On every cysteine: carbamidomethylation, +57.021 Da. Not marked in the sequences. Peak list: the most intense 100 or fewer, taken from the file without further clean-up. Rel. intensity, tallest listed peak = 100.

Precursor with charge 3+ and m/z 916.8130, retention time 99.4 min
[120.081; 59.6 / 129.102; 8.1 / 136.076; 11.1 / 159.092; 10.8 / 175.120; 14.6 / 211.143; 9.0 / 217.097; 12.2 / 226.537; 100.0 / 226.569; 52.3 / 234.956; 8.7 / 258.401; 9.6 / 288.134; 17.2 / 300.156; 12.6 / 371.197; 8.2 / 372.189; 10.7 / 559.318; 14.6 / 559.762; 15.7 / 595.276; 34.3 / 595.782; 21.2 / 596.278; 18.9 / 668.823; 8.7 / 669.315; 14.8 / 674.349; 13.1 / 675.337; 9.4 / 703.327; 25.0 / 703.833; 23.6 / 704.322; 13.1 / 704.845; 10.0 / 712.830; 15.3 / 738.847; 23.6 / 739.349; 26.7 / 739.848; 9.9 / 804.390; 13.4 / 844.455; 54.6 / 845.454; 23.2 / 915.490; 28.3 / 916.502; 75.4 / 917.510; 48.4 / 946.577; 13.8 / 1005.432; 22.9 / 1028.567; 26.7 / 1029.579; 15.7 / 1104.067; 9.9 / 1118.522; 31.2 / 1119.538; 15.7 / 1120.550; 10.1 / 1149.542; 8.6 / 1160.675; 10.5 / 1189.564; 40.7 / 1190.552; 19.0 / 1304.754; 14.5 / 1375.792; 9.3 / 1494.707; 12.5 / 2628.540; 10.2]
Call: FPDPSSNPYLAFSALLLAGIDGIQNK
Confidence in the match: 90%
Elemental formula: C127H194N30O38; Order not fixed by the main ion series: F1-Y9, F12-A14, L17-A18, G19-I20, G22-K26
Annotation: 559.318 -> y5; 674.349 -> y6; 844.455 -> y8; 1028.567 -> y10; 1005.432 -> b9; 1118.522 -> b10; 1189.564 -> b11; 1494.707 -> b14; 129.102 -> y1-H2O; 372.189 -> y3-NH3; 120.081 -> immonium F; 136.076 -> immonium Y; 845.454 -> y8 iso1; 1029.579 -> y10 iso1

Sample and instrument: Conditions of this sample: material: tomb wall material. The digest was prepared with trypsin. MS2 spectra: HCD, acquired on Orbitrap Exploris 480.